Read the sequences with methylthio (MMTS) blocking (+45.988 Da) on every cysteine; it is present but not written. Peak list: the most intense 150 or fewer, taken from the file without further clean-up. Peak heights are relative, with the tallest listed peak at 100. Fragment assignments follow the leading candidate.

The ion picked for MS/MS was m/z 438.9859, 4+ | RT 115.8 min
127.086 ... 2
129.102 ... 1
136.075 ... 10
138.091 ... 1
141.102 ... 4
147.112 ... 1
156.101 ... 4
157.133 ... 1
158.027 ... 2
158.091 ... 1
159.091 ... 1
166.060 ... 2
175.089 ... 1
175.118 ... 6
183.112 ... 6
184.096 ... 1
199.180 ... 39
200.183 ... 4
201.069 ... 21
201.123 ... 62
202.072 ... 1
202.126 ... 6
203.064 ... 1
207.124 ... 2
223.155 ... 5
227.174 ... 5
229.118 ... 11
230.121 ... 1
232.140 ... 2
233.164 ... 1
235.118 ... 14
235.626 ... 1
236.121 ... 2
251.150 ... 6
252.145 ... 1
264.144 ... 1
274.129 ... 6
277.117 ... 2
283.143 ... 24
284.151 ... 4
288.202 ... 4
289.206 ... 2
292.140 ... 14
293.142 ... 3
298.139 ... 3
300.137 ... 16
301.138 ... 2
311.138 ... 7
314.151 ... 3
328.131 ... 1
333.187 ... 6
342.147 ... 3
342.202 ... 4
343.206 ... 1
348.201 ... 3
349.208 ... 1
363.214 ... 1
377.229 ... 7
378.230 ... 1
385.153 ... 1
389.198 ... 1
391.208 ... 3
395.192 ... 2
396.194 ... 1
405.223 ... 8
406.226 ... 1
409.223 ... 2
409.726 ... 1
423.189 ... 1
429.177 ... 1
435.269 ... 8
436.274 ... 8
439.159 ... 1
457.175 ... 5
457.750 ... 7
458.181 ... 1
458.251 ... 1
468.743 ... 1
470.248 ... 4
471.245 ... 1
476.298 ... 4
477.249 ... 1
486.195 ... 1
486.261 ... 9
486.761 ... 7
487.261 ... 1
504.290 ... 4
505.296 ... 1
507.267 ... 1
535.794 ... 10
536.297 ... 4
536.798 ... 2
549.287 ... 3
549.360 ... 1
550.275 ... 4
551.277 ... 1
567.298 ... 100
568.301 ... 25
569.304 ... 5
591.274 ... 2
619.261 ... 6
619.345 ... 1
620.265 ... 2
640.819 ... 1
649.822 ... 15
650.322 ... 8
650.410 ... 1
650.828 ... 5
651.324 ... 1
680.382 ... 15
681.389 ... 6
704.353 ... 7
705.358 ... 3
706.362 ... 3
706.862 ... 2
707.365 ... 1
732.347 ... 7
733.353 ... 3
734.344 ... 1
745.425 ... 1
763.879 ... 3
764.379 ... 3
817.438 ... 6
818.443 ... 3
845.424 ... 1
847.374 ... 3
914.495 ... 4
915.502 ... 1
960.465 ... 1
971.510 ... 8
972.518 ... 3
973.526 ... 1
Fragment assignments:
y1	175.118
y4	567.298
y4++	284.151
y5	680.382
y11+++	471.245
y12++	763.879
b2	227.174
b3	342.202
b6	732.347
b8	960.465
y1-NH3	158.091
y4-H2O	549.287
a2	199.180
imm(Y)	136.075
a2 M+1	200.183
b3 M+1	343.206
y4 M+1	568.301
y4 M+2	569.304
y5 M+1	681.389
b6 M+1	733.353
y12++ M+1	764.379
Candidates, best first:
* LIDDKM[Oxidation]VEILTQYR, 0.90
Modifications: oxidation on M6
Formula: C77H129N19O25S
Monoisotopic mass: 1751.9128 Da
Precursor mass error: +1.0 ppm
Explained intensity: 35%
Backbone bonds with an ion: 7 of 13
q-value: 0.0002
Protein's organism: Saccharomyces cerevisiae
Residues whose order the peaks leave open: D4-M6, V7-E8, T11-Y13

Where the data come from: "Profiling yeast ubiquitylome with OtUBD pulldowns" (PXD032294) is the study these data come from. This one is from Saccharomyces cerevisiae. Sample details: material: whole cell lysate, affinity pulldown eluate; medium: YPD; time: mid-exponential phase. Peptides were generated by digestion with trypsin. Spectrometer: Q Exactive.